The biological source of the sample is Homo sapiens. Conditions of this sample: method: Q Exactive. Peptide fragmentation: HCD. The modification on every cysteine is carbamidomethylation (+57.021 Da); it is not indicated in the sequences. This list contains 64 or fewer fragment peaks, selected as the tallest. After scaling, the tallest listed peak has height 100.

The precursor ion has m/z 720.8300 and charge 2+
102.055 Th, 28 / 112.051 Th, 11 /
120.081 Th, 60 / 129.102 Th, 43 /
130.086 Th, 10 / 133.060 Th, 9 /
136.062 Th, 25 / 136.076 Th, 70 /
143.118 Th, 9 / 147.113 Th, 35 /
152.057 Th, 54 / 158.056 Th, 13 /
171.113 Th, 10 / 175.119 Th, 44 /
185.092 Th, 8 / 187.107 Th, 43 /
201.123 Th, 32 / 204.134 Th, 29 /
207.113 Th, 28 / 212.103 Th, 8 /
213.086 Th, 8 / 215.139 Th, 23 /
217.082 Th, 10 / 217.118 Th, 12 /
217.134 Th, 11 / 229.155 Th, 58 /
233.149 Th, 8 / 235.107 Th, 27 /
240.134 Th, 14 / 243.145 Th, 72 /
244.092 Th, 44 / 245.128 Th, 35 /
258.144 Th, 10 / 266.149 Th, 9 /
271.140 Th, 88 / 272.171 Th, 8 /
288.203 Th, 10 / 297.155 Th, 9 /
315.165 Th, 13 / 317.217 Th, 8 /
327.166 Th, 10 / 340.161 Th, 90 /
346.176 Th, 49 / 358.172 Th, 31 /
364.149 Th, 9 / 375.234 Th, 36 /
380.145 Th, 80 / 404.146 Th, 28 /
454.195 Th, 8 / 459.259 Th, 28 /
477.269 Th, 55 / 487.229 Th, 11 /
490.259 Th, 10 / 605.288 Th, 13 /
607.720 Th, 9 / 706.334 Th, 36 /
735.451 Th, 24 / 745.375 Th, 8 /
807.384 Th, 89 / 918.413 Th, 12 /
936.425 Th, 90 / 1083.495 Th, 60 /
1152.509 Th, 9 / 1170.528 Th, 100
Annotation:
* 175.119 = y1 +R
* 288.203 = y2 +L
* 375.234 = y3 +S
* 490.259 = y4 +D
* 605.288 = y5 +D
* 706.334 = y6 +T
* 807.384 = y7 +T
* 936.425 = y8 +E
* 1083.495 = y9 +F
* 1170.528 = y10 +S
* 158.056 = b2 +[+43.0058]-GG
* 271.140 = b3 +L
* 358.172 = b4 +S
* 918.413 = y8-H2O
* 1152.509 = y10-H2O
* 340.161 = b4-H2O
* 487.229 = b5-H2O
* 243.145 = a3
* 143.118 = GL-CO internal
* 171.113 = GL internal
* 201.123 = LS internal
* 207.113 = SF-CO internal
* 217.082 = TD internal
* 235.107 = SF internal
* 240.134 = GLS-H2O internal
* 258.144 = GLS internal
* 364.149 = SFE internal
* 102.055 = immonium E
* 120.081 = immonium F
Ranking:
1. [+43.0058]-GGLSFETTDDSLR - confident, 99%
Matched intensity: 54%; Observed mass: 1439.645 Da